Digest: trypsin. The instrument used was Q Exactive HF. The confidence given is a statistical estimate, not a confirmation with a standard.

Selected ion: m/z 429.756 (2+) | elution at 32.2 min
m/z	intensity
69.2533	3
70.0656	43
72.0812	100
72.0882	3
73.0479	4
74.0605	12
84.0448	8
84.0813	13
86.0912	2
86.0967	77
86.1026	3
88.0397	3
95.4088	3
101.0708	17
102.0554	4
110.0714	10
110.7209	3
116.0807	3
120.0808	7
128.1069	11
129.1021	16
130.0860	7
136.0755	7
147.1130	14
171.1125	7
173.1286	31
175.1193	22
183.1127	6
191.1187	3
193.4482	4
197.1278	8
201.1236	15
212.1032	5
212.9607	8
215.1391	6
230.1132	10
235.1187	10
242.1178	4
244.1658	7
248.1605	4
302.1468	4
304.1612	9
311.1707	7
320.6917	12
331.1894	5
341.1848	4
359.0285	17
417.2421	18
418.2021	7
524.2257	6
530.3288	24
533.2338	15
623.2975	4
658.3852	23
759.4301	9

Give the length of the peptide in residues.
7 residues.

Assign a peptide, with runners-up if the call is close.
{"VTQLLER": "99%"}

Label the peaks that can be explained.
{"72.0812": "imm(V)", "74.0605": "imm(T)", "84.0448": "imm(E-18)", "86.0967": "imm(L/I)", "101.0708": "imm(Q)", "102.0554": "imm(E)", "173.1286": "a2", "175.1193": "y1", "183.1127": "b2-18", "201.1236": "b2", "212.1032": "int(TQ-18)", "230.1132": "int(TQ)", "304.1612": "y2", "311.1707": "b3-18", "320.6917": "y5-18^2", "417.2421": "y3", "530.3288": "y4", "658.3852": "y5", "759.4301": "y6"}

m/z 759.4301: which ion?
The peak at m/z 759.4301 belongs to y6, i.e. the last 6 residues (TQLLER), charge 1+.

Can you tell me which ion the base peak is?
The identity of the m/z 72.0812 peak is imm(V): the immonium ion of valine.